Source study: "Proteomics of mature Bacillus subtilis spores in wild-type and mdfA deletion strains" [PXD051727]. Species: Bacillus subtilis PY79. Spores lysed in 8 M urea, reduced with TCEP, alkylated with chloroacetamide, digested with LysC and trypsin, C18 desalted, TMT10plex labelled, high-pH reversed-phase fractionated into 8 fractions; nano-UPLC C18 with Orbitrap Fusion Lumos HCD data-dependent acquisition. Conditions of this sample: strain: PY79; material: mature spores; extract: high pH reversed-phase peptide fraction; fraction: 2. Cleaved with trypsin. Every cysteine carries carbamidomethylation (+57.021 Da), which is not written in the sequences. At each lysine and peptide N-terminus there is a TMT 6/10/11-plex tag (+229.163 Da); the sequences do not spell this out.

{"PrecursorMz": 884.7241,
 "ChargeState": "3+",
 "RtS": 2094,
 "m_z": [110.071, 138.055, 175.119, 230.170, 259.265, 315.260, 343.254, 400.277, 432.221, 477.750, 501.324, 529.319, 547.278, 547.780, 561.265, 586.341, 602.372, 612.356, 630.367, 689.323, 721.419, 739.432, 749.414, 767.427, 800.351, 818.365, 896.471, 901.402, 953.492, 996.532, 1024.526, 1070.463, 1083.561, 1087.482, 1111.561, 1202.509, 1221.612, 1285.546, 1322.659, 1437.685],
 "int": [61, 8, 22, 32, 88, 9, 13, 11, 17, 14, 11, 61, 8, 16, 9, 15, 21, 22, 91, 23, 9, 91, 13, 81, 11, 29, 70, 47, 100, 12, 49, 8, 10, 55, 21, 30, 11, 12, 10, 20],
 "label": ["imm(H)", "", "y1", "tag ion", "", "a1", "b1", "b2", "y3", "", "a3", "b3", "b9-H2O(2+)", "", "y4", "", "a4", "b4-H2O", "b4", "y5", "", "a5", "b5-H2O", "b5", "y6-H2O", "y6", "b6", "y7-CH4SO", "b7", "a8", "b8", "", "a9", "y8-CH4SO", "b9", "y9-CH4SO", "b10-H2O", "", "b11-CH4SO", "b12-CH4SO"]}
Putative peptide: IGETHEGASQM[+15.9949]DWM[+15.9949]EQEQER
Assignment confidence: 0.98
Also possible: -
Modifications: oxidation on M11 and oxidation on M14
Theoretical neutral mass: 2651.1431 Da
Precursor error: +2.8 ppm
Share of listed intensity explained: 86%
Cleavages seen: 14 of 19
Protein match: Elongation factor G (fusA, P80868)
Residues: 40-59
Protein's organism: Bacillus subtilis
Precursor neutral mass: 2651.150 Da